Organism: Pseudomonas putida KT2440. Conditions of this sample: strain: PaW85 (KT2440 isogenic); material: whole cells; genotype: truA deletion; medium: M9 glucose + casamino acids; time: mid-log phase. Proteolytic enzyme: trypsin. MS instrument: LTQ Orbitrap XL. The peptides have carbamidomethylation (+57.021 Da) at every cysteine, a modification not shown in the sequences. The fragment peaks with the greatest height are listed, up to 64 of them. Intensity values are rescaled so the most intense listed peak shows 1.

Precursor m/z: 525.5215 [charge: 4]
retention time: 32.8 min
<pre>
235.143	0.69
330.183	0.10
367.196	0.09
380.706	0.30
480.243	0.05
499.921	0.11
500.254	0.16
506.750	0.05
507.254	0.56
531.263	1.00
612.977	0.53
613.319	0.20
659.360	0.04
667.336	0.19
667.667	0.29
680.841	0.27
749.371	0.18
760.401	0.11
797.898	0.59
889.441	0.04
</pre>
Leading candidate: VYKNPHSGEVVETKGGNQR (very high)
Mods: none
Precursor error: +0.6 ppm
Precursor neutral mass: 2098.057 Da
Marked peaks: 531.263 = y5 | 235.143 = a2 | 797.898 = y15(2+) | 612.977 = y17(3+) | 380.706 = y7(2+) | 667.667 = y18(3+)+i | 680.841 = y13(2+) | 667.336 = y18(3+) | 749.371 = y14(2+) | 500.254 = y14(3+)+i | 760.401 = y7 | 499.921 = y14(3+) | 330.183 = y6(2+) | 506.750 = b9(2+) | 889.441 = y8 | 659.360 = y6